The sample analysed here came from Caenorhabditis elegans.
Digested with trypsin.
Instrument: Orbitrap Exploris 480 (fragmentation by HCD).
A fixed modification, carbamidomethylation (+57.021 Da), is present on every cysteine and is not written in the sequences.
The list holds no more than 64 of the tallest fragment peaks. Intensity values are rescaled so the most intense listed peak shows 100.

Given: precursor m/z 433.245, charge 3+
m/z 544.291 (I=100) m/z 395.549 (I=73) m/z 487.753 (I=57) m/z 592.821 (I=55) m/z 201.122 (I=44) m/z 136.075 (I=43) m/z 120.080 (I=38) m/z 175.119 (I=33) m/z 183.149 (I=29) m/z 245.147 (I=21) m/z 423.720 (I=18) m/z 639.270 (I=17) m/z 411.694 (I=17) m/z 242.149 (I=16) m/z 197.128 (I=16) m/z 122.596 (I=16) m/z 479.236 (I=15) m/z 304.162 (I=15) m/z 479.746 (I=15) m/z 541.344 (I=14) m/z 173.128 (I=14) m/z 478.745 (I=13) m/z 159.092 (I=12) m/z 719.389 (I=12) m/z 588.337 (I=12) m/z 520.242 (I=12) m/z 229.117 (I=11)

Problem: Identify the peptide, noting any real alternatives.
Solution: {"LPLQIEDASRR": "99%"}

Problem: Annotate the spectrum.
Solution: 175.119: y1+, 183.149: a2+, 242.149: int. LQ, 245.147: y4++, 395.549: y10+++, 423.720: y7++, 478.745: y8-H2O++, 479.236: y8-NH3++, 487.753: y8++, 544.291: y9++, 592.821: y10++